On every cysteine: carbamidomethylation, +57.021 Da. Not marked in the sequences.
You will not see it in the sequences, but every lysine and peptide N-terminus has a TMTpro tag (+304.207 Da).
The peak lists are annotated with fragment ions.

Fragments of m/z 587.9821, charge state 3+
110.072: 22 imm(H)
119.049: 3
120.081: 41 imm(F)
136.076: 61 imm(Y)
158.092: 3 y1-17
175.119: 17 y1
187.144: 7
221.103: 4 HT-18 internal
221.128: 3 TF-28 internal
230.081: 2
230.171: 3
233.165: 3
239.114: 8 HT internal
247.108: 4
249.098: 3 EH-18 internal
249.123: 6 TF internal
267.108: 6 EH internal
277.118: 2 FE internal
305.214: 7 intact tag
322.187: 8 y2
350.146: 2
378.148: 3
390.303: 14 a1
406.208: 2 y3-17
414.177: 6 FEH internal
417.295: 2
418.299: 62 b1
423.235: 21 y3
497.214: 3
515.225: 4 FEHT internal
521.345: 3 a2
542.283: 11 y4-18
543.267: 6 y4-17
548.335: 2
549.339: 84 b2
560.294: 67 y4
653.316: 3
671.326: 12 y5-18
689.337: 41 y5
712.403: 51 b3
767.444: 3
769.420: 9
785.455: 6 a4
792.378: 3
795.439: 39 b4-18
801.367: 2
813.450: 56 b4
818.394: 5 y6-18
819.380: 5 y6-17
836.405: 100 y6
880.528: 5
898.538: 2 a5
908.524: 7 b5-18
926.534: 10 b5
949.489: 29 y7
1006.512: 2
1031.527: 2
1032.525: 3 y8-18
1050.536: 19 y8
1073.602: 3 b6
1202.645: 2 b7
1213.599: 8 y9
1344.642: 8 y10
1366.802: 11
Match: IMYTIFEHTFR, 0.99
Mods: only the fixed ones
Formula: C77[13C]7H125N17[15N]2O20S
Calculated mass: 1760.9245 Da
Precursor mass error: +0.0 ppm
Share of listed intensity explained: 92%
Organism: Python bivittatus
Measured neutral mass: 1760.924 Da

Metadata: Species: Python bivittatus. Sample details: material: heart ventricle tissue; mixed: pooled feeding timepoints (TMT multiplex). Digestion: trypsin. These spectra were measured on Q Exactive HF-X. Peaks come from MaxQuant's processed lists, in which most multiply charged fragments are given as 1+.